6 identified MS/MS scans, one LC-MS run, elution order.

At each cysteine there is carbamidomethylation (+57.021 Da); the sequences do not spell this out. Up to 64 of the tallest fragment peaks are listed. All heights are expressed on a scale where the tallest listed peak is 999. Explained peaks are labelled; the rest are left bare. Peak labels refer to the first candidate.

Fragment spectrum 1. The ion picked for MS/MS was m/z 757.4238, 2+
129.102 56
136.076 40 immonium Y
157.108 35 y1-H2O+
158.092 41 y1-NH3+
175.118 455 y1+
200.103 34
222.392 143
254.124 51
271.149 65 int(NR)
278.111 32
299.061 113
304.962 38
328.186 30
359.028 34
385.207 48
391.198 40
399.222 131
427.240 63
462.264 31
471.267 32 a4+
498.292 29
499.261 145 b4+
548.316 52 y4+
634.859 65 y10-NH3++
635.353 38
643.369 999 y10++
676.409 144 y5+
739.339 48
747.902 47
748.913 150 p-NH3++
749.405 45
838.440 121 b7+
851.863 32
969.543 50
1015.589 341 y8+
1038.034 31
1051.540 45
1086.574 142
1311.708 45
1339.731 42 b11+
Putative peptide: IDNRPLEKPYIR - 0.90
Theoretical neutral mass: 1512.8413 Da
Intensity explained: 66%
Protein match: Protein PRRC2C (Prrc2c, Q3TLH4)
Likely co-fragmented peptide: AAGARPLTSPESLSR, charge 2, m/z 756.91; its peaks: b3+ 200.103, b5+ 427.240, y4+ 462.264, y10+ 1086.574

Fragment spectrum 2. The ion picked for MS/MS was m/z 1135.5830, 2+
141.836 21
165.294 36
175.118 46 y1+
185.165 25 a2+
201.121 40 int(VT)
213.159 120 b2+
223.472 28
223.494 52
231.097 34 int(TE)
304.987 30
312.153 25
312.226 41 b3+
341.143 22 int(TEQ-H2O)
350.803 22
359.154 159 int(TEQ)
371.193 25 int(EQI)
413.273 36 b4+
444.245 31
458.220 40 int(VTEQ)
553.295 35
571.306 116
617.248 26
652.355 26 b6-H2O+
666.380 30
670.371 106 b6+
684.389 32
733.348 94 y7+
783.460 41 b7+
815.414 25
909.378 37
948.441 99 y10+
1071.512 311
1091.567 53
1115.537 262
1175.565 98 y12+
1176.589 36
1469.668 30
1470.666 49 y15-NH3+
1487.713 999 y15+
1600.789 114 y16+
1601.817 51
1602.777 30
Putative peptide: VLVTEQIPSQNLGSASSGQAQR - 0.90
Theoretical neutral mass: 2269.1662 Da
Intensity explained: 63%
Protein match: Aurora kinase A (Aurka, P97477)

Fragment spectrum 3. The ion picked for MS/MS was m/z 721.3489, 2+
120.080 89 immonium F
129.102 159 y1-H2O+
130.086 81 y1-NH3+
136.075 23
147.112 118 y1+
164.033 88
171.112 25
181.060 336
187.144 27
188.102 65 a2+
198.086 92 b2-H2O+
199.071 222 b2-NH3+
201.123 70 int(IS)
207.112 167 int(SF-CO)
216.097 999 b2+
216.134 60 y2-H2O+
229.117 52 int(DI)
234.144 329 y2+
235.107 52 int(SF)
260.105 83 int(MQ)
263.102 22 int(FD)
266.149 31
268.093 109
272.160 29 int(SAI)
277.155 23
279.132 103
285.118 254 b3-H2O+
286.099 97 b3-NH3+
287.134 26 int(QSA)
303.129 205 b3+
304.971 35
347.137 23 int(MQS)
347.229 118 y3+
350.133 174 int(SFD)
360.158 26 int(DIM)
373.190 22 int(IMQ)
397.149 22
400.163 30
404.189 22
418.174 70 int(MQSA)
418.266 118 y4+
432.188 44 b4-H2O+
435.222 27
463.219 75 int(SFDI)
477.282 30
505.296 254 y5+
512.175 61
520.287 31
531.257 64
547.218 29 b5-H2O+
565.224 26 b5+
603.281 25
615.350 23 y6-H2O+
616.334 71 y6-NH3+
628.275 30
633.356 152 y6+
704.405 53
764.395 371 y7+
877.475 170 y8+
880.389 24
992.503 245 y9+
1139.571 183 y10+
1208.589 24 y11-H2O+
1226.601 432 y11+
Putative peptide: SQSFDIMQSAISK - 0.99
Theoretical neutral mass: 1440.6919 Da
Intensity explained: 83%
Protein match: Testis-expressed protein 10 (Tex10, Q3URQ0)

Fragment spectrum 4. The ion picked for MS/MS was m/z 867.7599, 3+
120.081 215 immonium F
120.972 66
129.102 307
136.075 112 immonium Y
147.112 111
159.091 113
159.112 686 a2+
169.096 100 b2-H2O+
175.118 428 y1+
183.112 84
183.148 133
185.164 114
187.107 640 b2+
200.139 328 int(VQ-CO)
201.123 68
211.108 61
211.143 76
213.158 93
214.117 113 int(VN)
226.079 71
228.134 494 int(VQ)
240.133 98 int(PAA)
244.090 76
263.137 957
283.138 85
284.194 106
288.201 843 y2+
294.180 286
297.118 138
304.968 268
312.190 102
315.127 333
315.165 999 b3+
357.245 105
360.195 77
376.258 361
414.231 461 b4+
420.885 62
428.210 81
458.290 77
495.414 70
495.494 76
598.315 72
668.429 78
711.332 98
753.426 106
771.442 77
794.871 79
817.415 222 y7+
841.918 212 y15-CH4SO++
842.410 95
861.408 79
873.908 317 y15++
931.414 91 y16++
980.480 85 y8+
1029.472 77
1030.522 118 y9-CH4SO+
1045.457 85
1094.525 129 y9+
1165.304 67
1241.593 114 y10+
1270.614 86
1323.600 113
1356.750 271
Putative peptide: SVQVVNLDPAAEHFNYPVM[Oxidation]ADIR - 0.99
Theoretical neutral mass: 2600.2693 Da
Intensity explained: 53%
Protein match: GPN-loop GTPase 3 (Gpn3, Q9D3W4)

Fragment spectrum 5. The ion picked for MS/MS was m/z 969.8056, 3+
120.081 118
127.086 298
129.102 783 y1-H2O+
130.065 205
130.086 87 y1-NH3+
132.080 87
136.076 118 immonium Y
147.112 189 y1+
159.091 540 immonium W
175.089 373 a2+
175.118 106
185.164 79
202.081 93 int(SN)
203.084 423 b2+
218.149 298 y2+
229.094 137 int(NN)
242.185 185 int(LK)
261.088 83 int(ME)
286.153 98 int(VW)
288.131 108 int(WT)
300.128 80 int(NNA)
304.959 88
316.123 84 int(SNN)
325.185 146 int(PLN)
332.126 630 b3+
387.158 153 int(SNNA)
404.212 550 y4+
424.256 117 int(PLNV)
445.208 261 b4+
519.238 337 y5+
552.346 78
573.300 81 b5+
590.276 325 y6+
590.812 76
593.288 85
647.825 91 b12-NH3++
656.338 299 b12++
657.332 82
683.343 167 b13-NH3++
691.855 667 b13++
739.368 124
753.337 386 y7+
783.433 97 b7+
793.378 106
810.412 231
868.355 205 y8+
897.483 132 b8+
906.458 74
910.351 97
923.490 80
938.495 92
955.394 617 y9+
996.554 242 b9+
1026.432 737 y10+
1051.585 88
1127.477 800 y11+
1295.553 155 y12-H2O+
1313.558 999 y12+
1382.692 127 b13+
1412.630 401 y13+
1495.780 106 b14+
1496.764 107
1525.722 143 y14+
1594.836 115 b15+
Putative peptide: AMELKPLNVSNNALVWTASDYADGEAK - 0.99
Theoretical neutral mass: 2906.4120 Da
Intensity explained: 85%
Protein match: E3 SUMO-protein ligase RanBP2 (Ranbp2, Q9ERU9)

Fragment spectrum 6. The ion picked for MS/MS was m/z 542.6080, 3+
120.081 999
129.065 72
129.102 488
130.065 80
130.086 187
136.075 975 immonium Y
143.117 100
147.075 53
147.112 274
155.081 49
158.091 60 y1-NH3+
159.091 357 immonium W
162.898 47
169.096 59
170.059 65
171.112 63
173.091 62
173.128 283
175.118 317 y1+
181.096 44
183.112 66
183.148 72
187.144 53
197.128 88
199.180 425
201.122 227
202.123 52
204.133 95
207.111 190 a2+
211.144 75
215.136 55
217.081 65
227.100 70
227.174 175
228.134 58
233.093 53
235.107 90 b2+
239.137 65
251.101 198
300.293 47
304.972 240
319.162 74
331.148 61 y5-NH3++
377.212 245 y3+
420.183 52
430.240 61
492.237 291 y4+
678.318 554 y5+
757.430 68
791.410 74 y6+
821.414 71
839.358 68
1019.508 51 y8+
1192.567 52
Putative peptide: AYSLATDLIWDTTR - 0.99
Theoretical neutral mass: 1624.8097 Da
Intensity explained: 37%
Protein match: Ubiquitin carboxyl-terminal hydrolase 40 (Usp40, Q8BWR4)

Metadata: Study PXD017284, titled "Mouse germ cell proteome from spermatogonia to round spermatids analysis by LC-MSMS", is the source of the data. This sample is of Mus musculus origin. Protease: trypsin. Mass spectrometer Q Exactive HF, fragmentation HCD.